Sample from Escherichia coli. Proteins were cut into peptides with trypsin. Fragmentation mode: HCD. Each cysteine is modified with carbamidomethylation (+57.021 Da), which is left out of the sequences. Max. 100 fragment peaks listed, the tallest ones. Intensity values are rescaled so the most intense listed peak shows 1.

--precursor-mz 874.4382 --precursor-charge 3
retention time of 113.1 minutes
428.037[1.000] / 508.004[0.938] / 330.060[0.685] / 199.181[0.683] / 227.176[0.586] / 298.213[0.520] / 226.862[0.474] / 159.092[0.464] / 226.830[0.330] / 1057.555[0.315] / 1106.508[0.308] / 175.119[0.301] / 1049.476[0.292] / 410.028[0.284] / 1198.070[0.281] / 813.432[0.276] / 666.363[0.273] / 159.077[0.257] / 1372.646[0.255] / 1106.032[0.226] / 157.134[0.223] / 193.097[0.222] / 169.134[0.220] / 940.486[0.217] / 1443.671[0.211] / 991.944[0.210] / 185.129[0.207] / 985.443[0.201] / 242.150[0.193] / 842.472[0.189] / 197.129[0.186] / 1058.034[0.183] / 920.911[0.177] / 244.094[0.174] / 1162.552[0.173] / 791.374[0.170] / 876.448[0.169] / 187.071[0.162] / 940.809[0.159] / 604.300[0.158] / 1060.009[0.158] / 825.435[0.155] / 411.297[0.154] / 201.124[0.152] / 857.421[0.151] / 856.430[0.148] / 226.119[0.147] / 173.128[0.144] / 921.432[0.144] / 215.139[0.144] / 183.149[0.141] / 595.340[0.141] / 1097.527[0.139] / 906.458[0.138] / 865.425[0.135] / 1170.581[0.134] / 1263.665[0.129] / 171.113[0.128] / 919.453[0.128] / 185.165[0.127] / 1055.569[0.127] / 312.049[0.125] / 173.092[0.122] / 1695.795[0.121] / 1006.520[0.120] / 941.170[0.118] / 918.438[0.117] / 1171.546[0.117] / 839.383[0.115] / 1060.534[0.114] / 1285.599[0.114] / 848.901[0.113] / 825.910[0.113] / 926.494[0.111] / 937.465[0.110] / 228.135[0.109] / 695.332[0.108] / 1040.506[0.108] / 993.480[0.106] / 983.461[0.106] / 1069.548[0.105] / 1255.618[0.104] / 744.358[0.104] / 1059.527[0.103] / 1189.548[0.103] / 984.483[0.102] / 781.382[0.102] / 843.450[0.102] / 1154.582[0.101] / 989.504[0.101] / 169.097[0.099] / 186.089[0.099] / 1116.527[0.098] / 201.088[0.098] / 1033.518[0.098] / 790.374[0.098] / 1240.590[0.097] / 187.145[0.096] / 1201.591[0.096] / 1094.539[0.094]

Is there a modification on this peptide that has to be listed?
No.

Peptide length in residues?
24 residues.

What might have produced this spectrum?
ILALIDGMVDHASDDELFASGYLR - confident, 99%

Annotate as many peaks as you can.
199.181 [a2] | 227.176 [b2] | 298.213 [b3] | 175.119 [y1] | 1049.476 [y19++] | 1198.070 [y22++] | 813.432 [y7] | 666.363 [y6] | 1372.646 [y12] | 1443.671 [y13] | 991.944 [y18++] | 1162.552 [y21++] | 411.297 [b4] | 1170.581 [y10] | 1055.569 [y9] | 1695.795 [b16] | 839.383 [b16-H2O++] | 1285.599 [y11] | 926.494 [y8] | 1189.548 [y22-NH3++]

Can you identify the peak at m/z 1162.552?
The ion at m/z 1162.552 is y21++, corresponding to the last 21 residues (LIDGMVDHASDDELFASGYLR), charge 2+.

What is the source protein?
Uncharacterized protein YfcL (yfcL, P64541), residues 9 to 32.